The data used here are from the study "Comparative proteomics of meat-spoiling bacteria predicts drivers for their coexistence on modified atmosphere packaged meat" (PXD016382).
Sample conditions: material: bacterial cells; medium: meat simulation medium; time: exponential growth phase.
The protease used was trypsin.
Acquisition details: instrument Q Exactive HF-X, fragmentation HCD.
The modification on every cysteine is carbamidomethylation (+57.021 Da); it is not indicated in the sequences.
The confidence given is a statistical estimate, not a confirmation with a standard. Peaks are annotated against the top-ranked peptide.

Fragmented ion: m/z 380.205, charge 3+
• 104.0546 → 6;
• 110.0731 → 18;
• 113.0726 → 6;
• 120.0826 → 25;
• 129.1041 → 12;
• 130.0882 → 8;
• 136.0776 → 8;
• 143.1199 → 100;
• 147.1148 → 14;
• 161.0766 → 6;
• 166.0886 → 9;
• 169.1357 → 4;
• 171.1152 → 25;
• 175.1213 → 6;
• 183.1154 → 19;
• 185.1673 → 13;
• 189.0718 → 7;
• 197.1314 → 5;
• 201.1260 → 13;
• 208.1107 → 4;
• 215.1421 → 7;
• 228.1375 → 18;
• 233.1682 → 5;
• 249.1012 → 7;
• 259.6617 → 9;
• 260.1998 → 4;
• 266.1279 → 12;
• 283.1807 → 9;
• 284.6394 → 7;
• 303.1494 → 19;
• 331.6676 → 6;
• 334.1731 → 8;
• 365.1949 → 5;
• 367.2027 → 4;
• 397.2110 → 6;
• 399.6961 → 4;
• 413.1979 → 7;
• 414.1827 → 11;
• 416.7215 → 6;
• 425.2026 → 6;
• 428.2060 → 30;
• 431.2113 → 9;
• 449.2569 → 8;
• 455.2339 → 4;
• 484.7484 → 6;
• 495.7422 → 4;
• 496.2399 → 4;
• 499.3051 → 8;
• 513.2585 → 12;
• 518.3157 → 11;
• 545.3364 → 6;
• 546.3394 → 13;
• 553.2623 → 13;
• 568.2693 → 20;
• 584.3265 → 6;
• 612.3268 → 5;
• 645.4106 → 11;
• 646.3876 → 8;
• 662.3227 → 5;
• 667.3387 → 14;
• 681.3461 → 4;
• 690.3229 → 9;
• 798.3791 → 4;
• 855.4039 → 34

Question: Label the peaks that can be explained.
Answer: 166.0886 = y1 +F; 303.1494 = y2 +H; 431.2113 = y3 +Q; 568.2693 = y4 +H; 284.6394 = y4^2+; 667.3387 = y5 +V; 334.1731 = y5^2+; 798.3791 = y6 +M; 399.6961 = y6^2+; 855.4039 = y7 +G; 428.2060 = y7^2+; 484.7484 = y8^2+ +I; 513.2585 = y9^2+ +G; 171.1152 = b2 +LG; 413.1979 = y3-18; 414.1827 = y3-17; 143.1199 = a2; 161.0766 = int. GM-28; 189.0718 = int. GM; 228.1375 = int. GIG; 266.1279 = int. HQ; 365.1949 = int. VHQ; 425.2026 = int. GMVH; 496.2399 = int. MVHQ; 104.0546 = immonium M; 110.0731 = immonium H; 120.0826 = immonium F

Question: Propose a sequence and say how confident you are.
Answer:
- LGIGMVHQHF [almost certain, 99%]

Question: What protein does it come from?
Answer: ABC transporter ATP-binding protein (KII88_00295, A0AB35FVX3, Leuconostoc gelidum), residues 82 to 91 (not unique: other genes encoding it, 8).

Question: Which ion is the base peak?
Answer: What appears at m/z 143.1199 is a2, namely the first 2 residues (LG), charge 1+, minus CO.

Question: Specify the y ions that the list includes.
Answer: y1, y2, y3, y4, y5, y6, y7, y8 and y9.

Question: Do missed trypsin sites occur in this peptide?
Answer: None.